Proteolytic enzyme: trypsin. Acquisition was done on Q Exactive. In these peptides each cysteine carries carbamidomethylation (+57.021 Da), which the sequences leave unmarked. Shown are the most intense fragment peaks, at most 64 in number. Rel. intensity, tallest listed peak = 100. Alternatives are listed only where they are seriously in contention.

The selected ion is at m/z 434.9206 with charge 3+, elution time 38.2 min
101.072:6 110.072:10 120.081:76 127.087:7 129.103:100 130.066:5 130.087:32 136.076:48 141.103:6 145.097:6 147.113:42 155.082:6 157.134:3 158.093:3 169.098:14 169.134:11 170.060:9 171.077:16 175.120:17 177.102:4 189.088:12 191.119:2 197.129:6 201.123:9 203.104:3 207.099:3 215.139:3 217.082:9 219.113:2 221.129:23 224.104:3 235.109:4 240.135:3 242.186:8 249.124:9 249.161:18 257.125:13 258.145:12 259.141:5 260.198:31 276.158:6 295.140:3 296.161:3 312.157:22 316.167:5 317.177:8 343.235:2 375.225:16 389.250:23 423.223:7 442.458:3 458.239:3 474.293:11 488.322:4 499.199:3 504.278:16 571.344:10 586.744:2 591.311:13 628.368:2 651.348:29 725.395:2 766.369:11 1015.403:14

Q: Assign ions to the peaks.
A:
147.113	y1+
260.198	y2+
375.225	y3+
474.293	y4+
571.344	y5+
628.368	y6+
242.186	b2+
343.235	b3+
129.103	y1-H2O+
130.087	y1-NH3+
312.157	int PVD
120.081	immonium F

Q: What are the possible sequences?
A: LKTFANGPVDLK, probability 0.99

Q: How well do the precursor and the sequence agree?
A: The mass error is +4.3 ppm, as the calculated m/z is 434.9187.

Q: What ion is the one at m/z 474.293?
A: Ion: y4+. m/z: 474.293. Corresponds to the last 4 residues (VDLK), charge 1+.

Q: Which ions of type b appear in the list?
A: b2 and b3.

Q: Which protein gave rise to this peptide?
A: Pyruvate kinase (pyk, A0AAE6M8U2, Treponema phagedenis), residues 74 to 85.